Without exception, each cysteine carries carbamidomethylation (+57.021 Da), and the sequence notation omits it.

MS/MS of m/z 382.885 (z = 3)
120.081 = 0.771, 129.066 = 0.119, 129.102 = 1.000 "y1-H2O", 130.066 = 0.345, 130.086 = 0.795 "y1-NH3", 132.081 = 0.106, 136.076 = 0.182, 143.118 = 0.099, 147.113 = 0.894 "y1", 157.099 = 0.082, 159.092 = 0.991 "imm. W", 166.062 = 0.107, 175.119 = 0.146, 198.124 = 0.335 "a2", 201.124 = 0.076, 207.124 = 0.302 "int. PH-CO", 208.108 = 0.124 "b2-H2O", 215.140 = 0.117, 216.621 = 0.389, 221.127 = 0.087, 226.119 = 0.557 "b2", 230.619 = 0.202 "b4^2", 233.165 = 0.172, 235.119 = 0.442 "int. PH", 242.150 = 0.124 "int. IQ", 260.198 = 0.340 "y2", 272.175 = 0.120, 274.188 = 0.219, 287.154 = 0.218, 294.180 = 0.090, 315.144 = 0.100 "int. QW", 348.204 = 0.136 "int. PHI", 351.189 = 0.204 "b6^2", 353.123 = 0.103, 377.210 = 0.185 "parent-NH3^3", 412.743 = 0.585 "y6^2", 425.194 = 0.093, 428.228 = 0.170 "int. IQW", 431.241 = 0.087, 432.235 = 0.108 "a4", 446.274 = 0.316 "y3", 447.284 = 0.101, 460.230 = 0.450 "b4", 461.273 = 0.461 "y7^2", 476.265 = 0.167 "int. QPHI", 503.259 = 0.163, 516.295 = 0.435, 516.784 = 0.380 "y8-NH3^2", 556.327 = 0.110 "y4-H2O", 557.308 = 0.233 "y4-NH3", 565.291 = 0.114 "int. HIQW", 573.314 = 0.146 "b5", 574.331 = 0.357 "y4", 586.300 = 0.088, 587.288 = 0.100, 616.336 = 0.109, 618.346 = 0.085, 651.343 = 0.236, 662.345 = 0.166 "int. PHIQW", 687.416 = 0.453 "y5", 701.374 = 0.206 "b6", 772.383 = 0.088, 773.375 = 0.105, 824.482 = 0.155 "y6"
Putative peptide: PQPHIQWLK 99%
Explained intensity: 68%; Bond coverage: 7 of 8; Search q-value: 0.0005; Cleavage: one end was not made by the enzyme

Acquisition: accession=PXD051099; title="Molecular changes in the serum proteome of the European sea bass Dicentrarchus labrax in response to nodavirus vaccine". Sampled organism(s): Dicentrarchus labrax. Conditions of this sample: material: blood serum. The digest was prepared with trypsin. The mass spectrometer was Orbitrap Exploris 480.